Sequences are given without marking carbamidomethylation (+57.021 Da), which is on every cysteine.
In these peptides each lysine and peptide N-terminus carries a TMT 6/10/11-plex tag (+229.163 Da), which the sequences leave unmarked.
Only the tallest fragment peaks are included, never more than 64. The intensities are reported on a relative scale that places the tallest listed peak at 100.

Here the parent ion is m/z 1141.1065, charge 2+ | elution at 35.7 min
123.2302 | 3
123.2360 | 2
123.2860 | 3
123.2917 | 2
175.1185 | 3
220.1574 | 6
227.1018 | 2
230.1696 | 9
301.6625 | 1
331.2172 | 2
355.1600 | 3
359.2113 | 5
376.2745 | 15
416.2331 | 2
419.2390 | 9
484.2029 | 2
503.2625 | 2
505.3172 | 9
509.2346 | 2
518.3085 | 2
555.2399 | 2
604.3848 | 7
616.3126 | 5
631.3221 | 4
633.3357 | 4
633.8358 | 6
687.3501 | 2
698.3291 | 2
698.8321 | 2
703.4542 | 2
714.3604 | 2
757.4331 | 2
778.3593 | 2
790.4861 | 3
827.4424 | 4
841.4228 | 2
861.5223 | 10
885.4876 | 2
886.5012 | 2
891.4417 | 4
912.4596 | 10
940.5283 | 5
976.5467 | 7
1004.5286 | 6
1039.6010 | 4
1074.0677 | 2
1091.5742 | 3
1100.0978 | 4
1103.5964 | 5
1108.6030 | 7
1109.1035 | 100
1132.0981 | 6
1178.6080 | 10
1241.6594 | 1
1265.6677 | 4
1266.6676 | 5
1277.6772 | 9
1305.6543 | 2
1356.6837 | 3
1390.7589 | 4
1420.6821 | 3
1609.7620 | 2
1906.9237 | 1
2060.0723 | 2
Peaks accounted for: y1 376.2745, y2 505.3172, y3 604.3848, y4 703.4542, y5 790.4861, y6 861.5223, y7 976.5467, y8 1091.5742, y9 1178.6080, y10 1277.6772, y11 1390.7589, b1 359.2113, b2 416.2331, b3 503.2625, b4 631.3221, b5 778.3593, b6 891.4417, b7 1004.5286, b8 1103.5964, b10 1305.6543, b11 1420.6821, b5-CH4SO 714.3604, b6-CH4SO 827.4424, b7-CH4SO 940.5283, b8-CH4SO 1039.6010, b10-CH4SO 1241.6594, b11-CH4SO 1356.6837, a1 331.2172, p-CH4SO++ 1109.1035, p-H2O++ 1132.0981, cleaved tag 230.1696
Best hit: EGSQM(ox)LIVSDDASVVEK (99%)
Modified residues: oxidation on M5
Elemental formula: C91[13C]8H167N21[15N]2O35S
Precursor error: +2.6 ppm
Intensity explained: 70%
Bond coverage: 16 of 16
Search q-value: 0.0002
Protein: inorganic diphosphatase (DQK91_20870, A0A6M4XCM7)
Residues the ladder does not order: none

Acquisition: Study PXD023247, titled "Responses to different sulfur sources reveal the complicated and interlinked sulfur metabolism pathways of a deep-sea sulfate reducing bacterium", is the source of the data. This sample is of Oceanidesulfovibrio marinus origin. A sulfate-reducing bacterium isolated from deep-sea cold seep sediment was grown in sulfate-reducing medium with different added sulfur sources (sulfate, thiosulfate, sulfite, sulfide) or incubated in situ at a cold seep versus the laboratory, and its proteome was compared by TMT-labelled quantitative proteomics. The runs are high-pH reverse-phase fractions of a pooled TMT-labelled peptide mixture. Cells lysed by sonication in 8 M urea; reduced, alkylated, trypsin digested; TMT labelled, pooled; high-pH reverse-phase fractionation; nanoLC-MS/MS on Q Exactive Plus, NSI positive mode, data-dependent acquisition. Sample details: run type: fraction series; strain: CS1; material: cells. Proteins were proteolysed with trypsin. Measured on Q Exactive Plus (HCD).